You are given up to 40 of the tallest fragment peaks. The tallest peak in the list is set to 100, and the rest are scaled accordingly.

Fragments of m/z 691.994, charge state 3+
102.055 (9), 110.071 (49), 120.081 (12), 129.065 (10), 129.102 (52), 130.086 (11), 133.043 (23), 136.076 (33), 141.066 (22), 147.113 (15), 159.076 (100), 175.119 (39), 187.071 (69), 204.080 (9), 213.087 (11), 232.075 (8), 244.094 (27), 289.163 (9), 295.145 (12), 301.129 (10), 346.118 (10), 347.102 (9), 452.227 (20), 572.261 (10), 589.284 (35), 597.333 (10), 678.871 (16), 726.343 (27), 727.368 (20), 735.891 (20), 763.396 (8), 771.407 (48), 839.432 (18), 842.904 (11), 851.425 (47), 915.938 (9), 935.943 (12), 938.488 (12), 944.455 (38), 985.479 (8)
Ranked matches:
1. DAGEC(+57.02)ANYVRVLHHYNR [99%]
Mods: carbamidomethylation on C5; Bonds covered: 14 of 16
Ions assigned: 175.119 [y1] | 289.163 [y2] | 452.227 [y3] | 589.284 [y4] | 295.145 [y4^2] | 726.343 [y5] | 839.432 [y6] | 938.488 [y7] | 597.333 [y9^2] | 678.871 [y10^2] | 735.891 [y11^2] | 771.407 [y12^2] | 851.425 [y13^2] | 915.938 [y14^2] | 944.455 [y15^2] | 187.071 [b2] | 244.094 [b3] | 572.261 [y4-17] | 727.368 [y11-17^2] | 842.904 [y13-17^2] | 935.943 [y15-17^2] | 159.076 [a2] | 129.065 [internal AG] | 204.080 [internal C(+57.02)A-28] | 232.075 [internal C(+57.02)A] | 301.129 [internal HY] | 346.118 [internal C(+57.02)AN] | 347.102 [internal GEC(+57.02)] | 102.055 [immonium E] | 110.071 [immonium H] | 133.043 [immonium C(cam)] | 136.076 [immonium Y]

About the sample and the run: Fragmented by HCD. Source: synthetic peptides.